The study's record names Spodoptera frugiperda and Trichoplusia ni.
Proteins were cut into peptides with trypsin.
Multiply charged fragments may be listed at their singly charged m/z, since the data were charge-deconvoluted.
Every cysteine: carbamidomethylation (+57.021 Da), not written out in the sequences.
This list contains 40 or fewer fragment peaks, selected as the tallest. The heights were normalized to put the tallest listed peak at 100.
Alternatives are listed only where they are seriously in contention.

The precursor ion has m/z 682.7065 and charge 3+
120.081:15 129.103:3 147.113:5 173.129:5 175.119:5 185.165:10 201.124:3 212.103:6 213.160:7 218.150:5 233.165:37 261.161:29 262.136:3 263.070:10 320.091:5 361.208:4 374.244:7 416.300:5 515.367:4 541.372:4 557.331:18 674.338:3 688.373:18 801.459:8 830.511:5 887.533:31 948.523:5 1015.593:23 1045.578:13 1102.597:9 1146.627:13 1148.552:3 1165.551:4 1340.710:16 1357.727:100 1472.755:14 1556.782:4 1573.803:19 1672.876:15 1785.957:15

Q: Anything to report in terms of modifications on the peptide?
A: No, there is none to report.

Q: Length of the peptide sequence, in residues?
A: The peptide has 18 residues.

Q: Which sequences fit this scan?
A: FIIVTDPNMQGSEVVLKR (secure)

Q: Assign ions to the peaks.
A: F immonium (120.081); internal-VT-28 (173.129); y1 (175.119); internal-IV-28 (185.165); internal-VT (201.124); internal-PN (212.103); internal-IV (213.160); a2 (233.165); b2 (261.161); b3 (374.244); y3 (416.300); y4 (515.367); y7 (830.511); y8 (887.533); y9 (1015.593); y10 (1146.627); y12-17 (1340.710); y12 (1357.727); y13 (1472.755); y14-17 (1556.782); y14 (1573.803); y15 (1672.876); y16 (1785.957)

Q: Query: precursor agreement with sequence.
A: The error is -0.1 ppm relative to the theoretical m/z of 682.7066.

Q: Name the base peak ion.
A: The signal at m/z 1357.727 is annotated y12: the last 12 residues (PNMQGSEVVLKR), charge 1+.